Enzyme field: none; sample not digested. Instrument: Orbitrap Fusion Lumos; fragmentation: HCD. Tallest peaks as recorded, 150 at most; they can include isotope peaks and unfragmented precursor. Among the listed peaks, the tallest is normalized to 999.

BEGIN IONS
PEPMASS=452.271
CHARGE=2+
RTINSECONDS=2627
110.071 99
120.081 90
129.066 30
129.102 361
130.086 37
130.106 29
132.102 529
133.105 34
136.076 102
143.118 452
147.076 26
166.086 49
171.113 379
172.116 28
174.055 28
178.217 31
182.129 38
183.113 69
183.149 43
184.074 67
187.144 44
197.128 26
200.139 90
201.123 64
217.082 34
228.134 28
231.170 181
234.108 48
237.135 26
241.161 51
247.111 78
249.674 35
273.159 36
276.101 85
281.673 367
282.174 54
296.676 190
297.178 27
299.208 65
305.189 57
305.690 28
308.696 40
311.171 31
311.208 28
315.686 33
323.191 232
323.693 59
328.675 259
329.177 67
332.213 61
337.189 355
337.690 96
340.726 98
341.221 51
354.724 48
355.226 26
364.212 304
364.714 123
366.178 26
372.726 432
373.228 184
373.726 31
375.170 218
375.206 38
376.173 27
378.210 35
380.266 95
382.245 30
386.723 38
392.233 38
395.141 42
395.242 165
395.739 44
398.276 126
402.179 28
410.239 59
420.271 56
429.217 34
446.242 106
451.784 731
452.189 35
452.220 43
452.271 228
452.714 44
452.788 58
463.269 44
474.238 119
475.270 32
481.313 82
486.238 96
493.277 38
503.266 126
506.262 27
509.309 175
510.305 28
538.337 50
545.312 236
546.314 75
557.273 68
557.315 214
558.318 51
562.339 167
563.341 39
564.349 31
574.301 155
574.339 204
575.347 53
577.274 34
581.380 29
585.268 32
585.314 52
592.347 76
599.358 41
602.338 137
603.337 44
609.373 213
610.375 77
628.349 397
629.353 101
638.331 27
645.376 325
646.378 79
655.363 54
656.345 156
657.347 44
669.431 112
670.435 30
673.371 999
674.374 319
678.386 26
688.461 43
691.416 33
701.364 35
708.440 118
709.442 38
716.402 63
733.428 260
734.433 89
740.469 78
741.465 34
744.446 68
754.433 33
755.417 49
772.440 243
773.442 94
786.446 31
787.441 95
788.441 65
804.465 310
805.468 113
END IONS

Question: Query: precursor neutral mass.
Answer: Neutral mass: 902.527 Da; formula: (m/z − 1.00728) × 2.

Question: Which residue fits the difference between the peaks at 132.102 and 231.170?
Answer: It works out to 99.068, which fits valine (V) (residue mass 99.068).

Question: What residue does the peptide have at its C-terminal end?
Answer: Leucine or isoleucine, written L/I.

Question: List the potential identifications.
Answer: VAKVM[Oxidation]QVL
Conf.: high

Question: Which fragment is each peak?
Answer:
y1 +L: 132.102
y2 +V: 231.170
y4 +M[Oxidation]Q: 506.262
y6 +KV: 733.428
y7 +A: 804.465
b2 +VA: 171.113
b3 +K: 299.208
b4 +V: 398.276
b5 +M[Oxidation]: 545.312
b5++: 273.159
b6 +Q: 673.371
b6++: 337.189
b7 +V: 772.440
b7++: 386.723
y3-H2O: 341.221
y6-CH4SO: 669.431
y6-NH3: 716.402
y7-CH4SO: 740.469
y7-NH3: 787.441
b4-H2O: 380.266
b5-CH4SO: 481.313
b6-CH4SO: 609.373
b6-H2O: 655.363
b6-NH3: 656.345
b6-NH3++: 328.675
b7-CH4SO: 708.440
b7-H2O: 754.433
b7-NH3: 755.417
b7-NH3++: 378.210
a2: 143.118
a6: 645.376
a7: 744.446
precursor-CH4SO++: 420.271
precursor++: 452.271
internal VM[Oxidation]Q: 375.170
internal KVM[Oxidation]: 375.206
internal AKVM[Oxidation]: 446.242
internal VM[Oxidation]QV: 474.238
internal KVM[Oxidation]Q: 503.266
y1 13C: 133.105
b2 13C: 172.116
b6-NH3++ 13C: 329.177
b6++ 13C: 337.690
internal VM[Oxidation]Q 13C: 376.173
b5 13C: 546.314
b6-CH4SO 13C: 610.375
a6 13C: 646.378
b6-NH3 13C: 657.347
y6-CH4SO 13C: 670.435
b6 13C: 674.374
b7-CH4SO 13C: 709.442
y6 13C: 734.433
b7 13C: 773.442
y7-NH3 13C: 788.441
y7 13C: 805.468

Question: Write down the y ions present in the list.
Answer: y1, y2, y4, y6 and y7.